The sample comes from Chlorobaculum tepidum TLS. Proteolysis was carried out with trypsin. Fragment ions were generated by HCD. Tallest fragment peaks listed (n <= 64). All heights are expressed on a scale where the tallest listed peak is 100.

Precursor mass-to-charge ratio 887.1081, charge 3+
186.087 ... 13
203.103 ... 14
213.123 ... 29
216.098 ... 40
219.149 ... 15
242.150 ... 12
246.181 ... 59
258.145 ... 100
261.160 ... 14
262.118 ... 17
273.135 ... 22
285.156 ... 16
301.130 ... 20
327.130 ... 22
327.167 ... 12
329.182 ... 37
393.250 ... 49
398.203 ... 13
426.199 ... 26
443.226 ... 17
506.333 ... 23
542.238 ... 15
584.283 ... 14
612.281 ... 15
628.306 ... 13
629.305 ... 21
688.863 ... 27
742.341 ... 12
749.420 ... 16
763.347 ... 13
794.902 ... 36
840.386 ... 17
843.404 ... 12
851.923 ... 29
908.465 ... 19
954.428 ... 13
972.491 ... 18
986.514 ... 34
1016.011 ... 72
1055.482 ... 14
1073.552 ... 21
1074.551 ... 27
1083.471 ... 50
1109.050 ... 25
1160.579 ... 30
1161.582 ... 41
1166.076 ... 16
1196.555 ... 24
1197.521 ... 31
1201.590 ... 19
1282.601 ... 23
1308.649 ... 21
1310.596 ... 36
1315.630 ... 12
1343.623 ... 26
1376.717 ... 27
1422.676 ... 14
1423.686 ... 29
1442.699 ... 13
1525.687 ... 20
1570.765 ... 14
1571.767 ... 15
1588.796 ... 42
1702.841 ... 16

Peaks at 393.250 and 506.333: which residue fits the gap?
For a gap of 113.083, the match is leucine or isoleucine (L/I), with residue mass 113.084.

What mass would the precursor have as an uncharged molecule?
The neutral mass is 2658.302 Da, from (m/z − 1.00728) × 3.

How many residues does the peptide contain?
The peptide is 23 residues long.

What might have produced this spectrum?
SAVANWSQLNPDERLNDNELFVK, probability 99%

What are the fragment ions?
246.18: y2
393.25: y3
506.33: y4
749.42: y6
1376.72: y11
688.86: y11^2+
1588.80: y13
794.90: y13^2+
1702.84: y14
851.92: y14^2+
908.47: y15^2+
972.49: y16^2+
1016.01: y17^2+
1109.05: y18^2+
1166.08: y19^2+
1201.59: y20^2+
258.15: b3
329.18: b4
443.23: b5
629.31: b6
1074.55: y9-NH3
1571.77: y13-NH3
843.40: y14-NH3^2+
426.20: b5-NH3
612.28: b6-NH3
186.09: AN internal
216.10: SQ internal
242.15: QL internal
261.16: LF internal
273.14: NW-CO internal
285.16: VAN internal
301.13: NW internal
327.13: NPD internal

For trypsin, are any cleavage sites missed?
Missed cleavages: 1; C-terminal to R14.